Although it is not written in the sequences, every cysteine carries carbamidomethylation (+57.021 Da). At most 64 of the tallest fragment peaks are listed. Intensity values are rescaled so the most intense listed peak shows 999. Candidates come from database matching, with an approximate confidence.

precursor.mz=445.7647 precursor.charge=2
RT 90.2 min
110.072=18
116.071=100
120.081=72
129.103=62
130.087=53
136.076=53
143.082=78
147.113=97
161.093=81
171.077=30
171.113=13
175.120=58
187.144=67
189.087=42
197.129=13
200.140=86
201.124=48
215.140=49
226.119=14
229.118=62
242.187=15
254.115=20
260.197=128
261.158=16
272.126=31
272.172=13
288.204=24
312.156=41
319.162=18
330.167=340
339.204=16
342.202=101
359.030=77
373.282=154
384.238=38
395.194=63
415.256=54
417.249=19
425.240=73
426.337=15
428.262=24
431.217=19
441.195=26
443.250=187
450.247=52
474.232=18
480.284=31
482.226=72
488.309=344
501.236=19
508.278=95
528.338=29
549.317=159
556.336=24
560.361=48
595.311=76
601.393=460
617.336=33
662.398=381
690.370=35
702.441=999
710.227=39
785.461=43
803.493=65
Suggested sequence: STTLDLLK (0.99)
Modified residues: none | Elemental formula: C39H71N9O14 | Monoisotopic mass: 889.5120 Da | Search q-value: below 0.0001 | Neutral mass: 889.515 Da
Ion assignments: 147.113: y1, 260.197: y2, 373.282: y3, 488.309: y4, 601.393: y5, 702.441: y6, 803.493: y7, 189.087: b2, 129.103: y1-H2O, 130.087: y1-NH3, 242.187: y2-H2O, 171.077: b2-H2O, 272.126: b3-H2O, 161.093: a2, 187.144: TL-CO internal, 197.129: TL-H2O internal, 201.124: LD-CO internal, 215.140: TL internal, 229.118: LD internal, 312.156: TLD-H2O internal, 330.167: TLD internal, 342.202: LDL internal, 431.217: TTLD internal, 443.250: TLDL internal

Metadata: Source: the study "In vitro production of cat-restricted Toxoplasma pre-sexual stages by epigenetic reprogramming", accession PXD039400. Species listed for the study: Homo sapiens and Toxoplasma gondii RH. Experimental condition: strain: RH AP2XII-1 mAID / AP2XI-2 mAID; material: infected human foreskin fibroblast cells; genotype: AP2XII-1 and AP2XI-2 conditional double knockdown (auxin-inducible degron); treatment: indole-3-acetic acid (AP2 depletion); time: 48 h; medium: DMEM with 10% fetal bovine serum. Protease for the digest: trypsin. Measurements were performed with Q Exactive HF as the instrument.